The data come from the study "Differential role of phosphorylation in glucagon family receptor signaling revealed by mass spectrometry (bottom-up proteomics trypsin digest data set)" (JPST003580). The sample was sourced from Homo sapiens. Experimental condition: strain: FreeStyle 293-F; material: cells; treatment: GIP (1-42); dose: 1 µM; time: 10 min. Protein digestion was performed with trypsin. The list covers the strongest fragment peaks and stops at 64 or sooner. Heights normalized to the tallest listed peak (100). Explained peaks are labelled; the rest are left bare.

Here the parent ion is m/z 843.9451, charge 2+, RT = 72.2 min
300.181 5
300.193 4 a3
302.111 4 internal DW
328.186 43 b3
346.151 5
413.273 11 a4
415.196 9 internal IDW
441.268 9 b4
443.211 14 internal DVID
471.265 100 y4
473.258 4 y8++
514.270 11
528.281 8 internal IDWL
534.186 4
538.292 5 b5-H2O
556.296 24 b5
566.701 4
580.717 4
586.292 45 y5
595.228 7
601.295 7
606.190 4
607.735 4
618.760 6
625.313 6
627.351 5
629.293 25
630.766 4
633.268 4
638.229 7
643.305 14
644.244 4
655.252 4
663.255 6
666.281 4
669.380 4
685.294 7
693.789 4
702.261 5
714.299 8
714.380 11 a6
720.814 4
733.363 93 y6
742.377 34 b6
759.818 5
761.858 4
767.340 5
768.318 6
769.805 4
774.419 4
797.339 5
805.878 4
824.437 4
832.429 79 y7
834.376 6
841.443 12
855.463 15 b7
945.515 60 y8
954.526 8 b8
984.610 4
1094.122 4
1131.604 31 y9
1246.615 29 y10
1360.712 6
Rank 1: IDVIDWLVFDPAQR
Confidence in the match: high, 99%
Modifications: none; Theoretical neutral mass: 1685.8777 Da; Error: -1.2 ppm; Matched intensity: 72%; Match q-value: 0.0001; Observed mass: 1685.876 Da; Order not fixed by the main ion series: I1-V3, P11-R14